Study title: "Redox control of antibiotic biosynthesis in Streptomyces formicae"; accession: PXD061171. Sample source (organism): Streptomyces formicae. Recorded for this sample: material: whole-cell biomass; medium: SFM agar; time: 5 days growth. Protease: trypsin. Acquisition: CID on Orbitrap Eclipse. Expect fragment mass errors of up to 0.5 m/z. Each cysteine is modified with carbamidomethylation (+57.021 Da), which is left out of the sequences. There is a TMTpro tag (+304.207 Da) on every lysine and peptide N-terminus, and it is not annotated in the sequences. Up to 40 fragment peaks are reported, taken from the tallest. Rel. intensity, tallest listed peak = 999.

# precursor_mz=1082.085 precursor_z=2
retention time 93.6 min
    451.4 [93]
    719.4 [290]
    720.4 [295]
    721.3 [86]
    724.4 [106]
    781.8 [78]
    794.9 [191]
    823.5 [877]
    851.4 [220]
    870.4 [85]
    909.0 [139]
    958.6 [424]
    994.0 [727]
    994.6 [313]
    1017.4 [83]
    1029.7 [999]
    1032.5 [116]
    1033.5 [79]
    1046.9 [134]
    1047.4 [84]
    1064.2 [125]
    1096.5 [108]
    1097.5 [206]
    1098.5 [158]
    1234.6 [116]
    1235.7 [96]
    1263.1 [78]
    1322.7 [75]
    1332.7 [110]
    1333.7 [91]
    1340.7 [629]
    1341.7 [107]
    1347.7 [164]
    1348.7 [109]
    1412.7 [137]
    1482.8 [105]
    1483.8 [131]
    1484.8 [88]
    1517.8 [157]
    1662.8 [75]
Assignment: QAGYVPGEQIGLALDVAAS
Estimated confidence: strong
Theoretical neutral mass: 2162.1544 Da; Bond coverage: 5 of 18; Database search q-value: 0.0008; Protein's organism: Streptomyces formicae; Observed mass: 2162.155 Da; Termini: one end was not made by the enzyme; Stretches of unproven order: Q1-Y4, P6-Q9, G11-L12, A13-S19
Marked peaks:
724.4: b4
823.5: b5
1234.6: b9
1235.7: b9 isotope
1322.7: y14-H2O
1340.7: y14
1341.7: y14 isotope
1347.7: b10
1348.7: b10 isotope
1517.8: b12